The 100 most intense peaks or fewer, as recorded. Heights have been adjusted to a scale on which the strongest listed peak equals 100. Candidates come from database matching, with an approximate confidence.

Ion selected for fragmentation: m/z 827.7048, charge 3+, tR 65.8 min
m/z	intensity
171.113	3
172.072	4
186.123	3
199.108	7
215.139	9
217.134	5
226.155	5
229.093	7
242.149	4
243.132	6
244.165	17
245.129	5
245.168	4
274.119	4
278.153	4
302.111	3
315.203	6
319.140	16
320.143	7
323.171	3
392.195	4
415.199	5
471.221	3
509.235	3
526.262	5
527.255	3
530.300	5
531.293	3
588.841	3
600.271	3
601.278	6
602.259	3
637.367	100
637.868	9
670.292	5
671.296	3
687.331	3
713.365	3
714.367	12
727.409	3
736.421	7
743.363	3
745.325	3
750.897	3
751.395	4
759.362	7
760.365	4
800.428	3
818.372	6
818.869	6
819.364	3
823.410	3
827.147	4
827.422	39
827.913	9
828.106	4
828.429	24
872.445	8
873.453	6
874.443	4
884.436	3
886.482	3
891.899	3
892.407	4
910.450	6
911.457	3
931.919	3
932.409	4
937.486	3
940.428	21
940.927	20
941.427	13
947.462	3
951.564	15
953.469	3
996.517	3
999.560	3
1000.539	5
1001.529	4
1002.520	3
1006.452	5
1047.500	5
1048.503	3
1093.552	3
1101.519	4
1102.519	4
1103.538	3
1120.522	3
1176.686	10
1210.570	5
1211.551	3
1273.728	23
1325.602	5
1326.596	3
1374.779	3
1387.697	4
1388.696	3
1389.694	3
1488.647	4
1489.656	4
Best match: LENNMPFFYDYHFNENKMK
Assignment confidence: firm
Chemical formula: C114H157N27O32S2; Calculated monoisotopic mass: 2480.0929 Da; Precursor mass error: -0.1 ppm; Backbone bonds with an ion: 11 of 18; Order not fixed by the main ion series: L1-E2, F13-K17, M18-K19
Marked peaks:
y14^2: 940.428
y14^2 M+1: 940.927
y14^2 M+2: 941.427
a2: 215.139
y7: 910.450
y12^2: 818.372
b2: 243.132
y12^2 M+1: 818.869
y8: 1047.500
y9: 1210.570
y10: 1325.602
y11: 1488.647
y11 M+1: 1489.656
y2: 278.153
y13^2 M+1: 892.407
y13^2: 891.899
b5: 602.259
y8 M+1: 1048.503
b4: 471.221
y7 M+1: 911.457
y12^2 M+2: 819.364
y10 M+1: 1326.596
y14-17^2: 931.919

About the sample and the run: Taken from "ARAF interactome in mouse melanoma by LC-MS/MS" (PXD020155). Organism of origin: Mus musculus. Experimental condition: strain: NRAS-mutated mouse melanoma cells; material: cultured melanoma cells; medium: HAM F-12 with 10% fetal bovine serum; extract: anti-ARAF immunoprecipitation, on-bead tryptic digest. Protease used: trypsin. How were the spectra acquired? On Q Exactive HF-X, using HCD.